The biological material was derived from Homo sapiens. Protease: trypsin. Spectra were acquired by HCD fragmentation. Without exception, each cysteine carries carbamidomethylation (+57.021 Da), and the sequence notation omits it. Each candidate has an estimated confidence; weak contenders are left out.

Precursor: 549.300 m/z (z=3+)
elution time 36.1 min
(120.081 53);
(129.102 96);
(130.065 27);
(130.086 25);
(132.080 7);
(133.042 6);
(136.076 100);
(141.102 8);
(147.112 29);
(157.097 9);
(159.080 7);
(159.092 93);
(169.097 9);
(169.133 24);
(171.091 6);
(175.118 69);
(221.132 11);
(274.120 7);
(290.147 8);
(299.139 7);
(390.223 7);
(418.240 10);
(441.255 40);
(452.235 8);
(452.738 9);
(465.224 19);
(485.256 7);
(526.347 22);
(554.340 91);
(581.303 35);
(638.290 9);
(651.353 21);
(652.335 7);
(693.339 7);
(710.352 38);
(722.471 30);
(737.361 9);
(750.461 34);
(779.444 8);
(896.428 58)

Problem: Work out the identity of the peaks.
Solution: 175.118 is y1; 290.147 is y2; 418.240 is y3; 581.303 is y4; 710.352 is y5; 896.428 is y6; 441.255 is b3; 221.132 is b3++; 554.340 is b4; 750.461 is b6; 526.347 is a4; 722.471 is a6; 136.076 is imm(Y); 159.092 is imm(W)

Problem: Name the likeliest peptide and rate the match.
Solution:
- [+43.0058]-RLQLPVWEYKDR [99%]

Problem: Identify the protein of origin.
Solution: ATP-dependent RNA helicase DHX15 (DHX15, O43143), residues 134 to 145.

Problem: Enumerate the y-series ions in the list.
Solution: y1, y2, y3, y4, y5 and y6.

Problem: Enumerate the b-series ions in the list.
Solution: b3, b4 and b6.

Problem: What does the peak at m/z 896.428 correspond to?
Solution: m/z 896.428 is y6: the last 6 residues (WEYKDR), charge 1+.